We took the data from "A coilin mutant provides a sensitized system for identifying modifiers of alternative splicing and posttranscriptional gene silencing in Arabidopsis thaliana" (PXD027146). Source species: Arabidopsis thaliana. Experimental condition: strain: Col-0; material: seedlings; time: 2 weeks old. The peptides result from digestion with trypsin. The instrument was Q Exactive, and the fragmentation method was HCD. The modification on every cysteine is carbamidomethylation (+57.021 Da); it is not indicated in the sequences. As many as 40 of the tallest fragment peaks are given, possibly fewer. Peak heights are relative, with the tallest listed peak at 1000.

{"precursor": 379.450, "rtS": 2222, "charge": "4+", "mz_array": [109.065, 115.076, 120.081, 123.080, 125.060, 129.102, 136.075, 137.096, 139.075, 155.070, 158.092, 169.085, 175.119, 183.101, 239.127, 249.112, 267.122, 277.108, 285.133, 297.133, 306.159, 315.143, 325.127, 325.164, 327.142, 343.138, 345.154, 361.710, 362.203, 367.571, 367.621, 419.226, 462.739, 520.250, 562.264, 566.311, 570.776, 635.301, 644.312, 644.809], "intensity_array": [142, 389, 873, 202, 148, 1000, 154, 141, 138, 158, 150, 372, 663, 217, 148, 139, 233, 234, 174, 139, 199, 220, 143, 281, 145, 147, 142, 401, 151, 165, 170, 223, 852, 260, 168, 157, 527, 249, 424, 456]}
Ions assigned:
ion	m/z
y1 +R	175.119
y2 +M	306.159
y4 +FI	566.311
y5(2+) +R	361.710
y6(2+) +D	419.226
y7(2+) +S	462.739
y8(2+) +D	520.250
y9(2+) +T	570.776
y10(2+) +F	644.312
y1-NH3	158.092
y9-NH3(2+)	562.264
y10-H2O(2+)	635.301
imm(F)	120.081
y10(2+) M+1	644.809
Match: VKFTDSDRFIMR
Assignment confidence: 0.99
Molecular formula: C67H107N19O19S
Explained intensity: 50%
Protein: Small ribosomal subunit protein eS28x (RPS28C, P34789)
Observed mass: 1513.771 Da
Order taken from the database: V1-K2, F9-I10